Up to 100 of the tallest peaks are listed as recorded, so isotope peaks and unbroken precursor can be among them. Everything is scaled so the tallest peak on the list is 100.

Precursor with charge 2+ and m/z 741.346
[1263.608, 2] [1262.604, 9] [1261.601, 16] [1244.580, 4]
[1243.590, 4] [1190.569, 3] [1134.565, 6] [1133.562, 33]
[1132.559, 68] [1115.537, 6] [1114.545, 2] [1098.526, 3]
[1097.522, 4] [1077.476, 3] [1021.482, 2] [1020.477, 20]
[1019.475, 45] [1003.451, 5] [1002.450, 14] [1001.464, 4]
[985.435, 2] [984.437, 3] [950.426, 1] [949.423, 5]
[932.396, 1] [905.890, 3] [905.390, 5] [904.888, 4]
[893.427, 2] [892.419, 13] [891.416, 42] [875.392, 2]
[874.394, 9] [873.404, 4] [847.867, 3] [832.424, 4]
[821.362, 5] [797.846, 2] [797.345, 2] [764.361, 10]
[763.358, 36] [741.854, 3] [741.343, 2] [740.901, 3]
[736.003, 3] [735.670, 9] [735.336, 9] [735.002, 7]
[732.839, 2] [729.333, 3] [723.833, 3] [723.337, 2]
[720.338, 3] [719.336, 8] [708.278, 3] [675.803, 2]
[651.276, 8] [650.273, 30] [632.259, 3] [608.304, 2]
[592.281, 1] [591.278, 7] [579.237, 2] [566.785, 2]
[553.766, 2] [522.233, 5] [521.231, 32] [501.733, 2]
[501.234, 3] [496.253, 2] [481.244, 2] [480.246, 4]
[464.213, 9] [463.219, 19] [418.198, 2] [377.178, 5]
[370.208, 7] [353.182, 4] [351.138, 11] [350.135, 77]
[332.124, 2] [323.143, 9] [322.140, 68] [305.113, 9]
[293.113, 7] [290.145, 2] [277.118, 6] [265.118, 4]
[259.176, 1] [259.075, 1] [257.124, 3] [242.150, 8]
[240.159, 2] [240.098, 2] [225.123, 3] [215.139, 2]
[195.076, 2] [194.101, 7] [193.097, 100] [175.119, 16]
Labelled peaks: y1 175.119 | y2 290.145 | y3 377.178 | y4 464.213 | y5 521.231 | y6 650.273 | y7 763.358 | y8 891.416 | y9 1019.475 | y10 1132.559 | y10^2+ 566.785 | y11 1261.601 | b2 350.135 | b3 463.219 | b4 591.278 | b5 719.336 | b6 832.424 | y6-18 632.259 | y8-18 873.404 | y8-17 874.394 | y9-17 1002.450 | y9-18^2+ 501.234 | y10-18 1114.545 | y10-17 1115.537 | y11-18 1243.590 | b2-18 332.124 | b8-17 1001.464 | a1 193.097 | a2 322.140 | parent-17^2+ 732.839 | parent^2+ 741.343 | LQ internal 242.150 | QQ internal 257.124 | LQQ internal 370.208 | a1 M+1 194.101 | a2 M+1 323.143 | b2 M+1 351.138 | y9-18^2+ M+1 501.733 | y5 M+1 522.233 | b4 M+1 592.281 | y6 M+1 651.276 | b5 M+1 720.338 | y7 M+1 764.361 | y8-17 M+1 875.392 | y8 M+1 892.419 | y8 M+2 893.427 | y9-17 M+1 1003.451 | y9 M+1 1020.477 | y9 M+2 1021.482 | y10 M+1 1133.562 | y10 M+2 1134.565 | y11 M+1 1262.604 | y11 M+2 1263.608
Putative IDs: {"[+57.0215]-YELQQLEGSSDR": "75%", "another sequence or form": "25%"}
Neutral mass: 1480.677 Da

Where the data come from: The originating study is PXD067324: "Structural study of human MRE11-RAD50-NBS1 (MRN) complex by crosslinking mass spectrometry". Sample origin: Homo sapiens. Conditions of this sample: material: purified recombinant MRN complex with ATM and DNA; strain: Expi293F (expression host); treatment: BS3 crosslinking with 80 bp dsDNA, ATP and ATM; extract: in-gel trypsin digest. Peptides were generated by digestion with trypsin. The peptides were measured on Orbitrap Exploris 480. Fragment peaks have been charge-reduced to 1+ wherever their charge could be determined.